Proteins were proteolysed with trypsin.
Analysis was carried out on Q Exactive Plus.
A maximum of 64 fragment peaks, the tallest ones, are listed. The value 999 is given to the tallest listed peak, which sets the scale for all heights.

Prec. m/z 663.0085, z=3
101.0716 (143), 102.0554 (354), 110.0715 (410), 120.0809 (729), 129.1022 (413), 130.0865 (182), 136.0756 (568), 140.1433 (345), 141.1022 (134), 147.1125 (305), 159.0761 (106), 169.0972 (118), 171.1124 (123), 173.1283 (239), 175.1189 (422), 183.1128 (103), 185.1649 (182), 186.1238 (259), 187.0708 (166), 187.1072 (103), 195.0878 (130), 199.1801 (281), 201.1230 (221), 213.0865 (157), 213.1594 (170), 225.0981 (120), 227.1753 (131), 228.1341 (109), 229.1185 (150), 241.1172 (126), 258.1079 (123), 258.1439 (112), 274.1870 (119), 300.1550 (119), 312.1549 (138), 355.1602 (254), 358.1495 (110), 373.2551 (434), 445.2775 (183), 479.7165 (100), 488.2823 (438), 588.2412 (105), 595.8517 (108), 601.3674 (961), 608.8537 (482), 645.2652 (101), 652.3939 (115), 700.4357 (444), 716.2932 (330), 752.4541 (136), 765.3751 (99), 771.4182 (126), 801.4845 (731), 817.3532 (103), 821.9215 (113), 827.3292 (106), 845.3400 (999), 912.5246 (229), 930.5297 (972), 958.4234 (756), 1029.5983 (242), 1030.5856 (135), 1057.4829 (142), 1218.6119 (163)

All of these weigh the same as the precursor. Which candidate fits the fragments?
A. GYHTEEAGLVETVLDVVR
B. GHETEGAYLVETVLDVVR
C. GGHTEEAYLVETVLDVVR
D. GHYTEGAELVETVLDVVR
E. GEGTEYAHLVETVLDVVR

The peptide is GHYTEGAELVETVLDVVR (D). For the b and y ions, the match counts are 15 for A, 14 for B, 13 for C, 18 for D and 14 for E.

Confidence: 0.99
Labelled peaks: b8 = 845.3400; y8 = 930.5297; y5 = 601.3674; b9 = 958.4234; y7 = 801.4845; immonium Y = 136.0756; y6 = 700.4357; y4 = 488.2823; y3 = 373.2551; y1 = 175.1189; immonium H = 110.0715; immonium E = 102.0554; b7 = 716.2932; y9 = 1029.5983; TV-28 internal = 173.1283; y8-18 = 912.5246; TV internal = 201.1230; LV-28 internal = 185.1649; LV internal = 213.1594; EG internal = 187.0708; VE internal = 229.1185; b10 = 1057.4829; b2 = 195.0878; EGA internal = 258.1079; y2 = 274.1870; b3 = 358.1495; EG-28 internal = 159.0761; b8-18 = 827.3292; b5 = 588.2412; TV-18 internal = 183.1128; b6 = 645.2652; b9^2 = 479.7165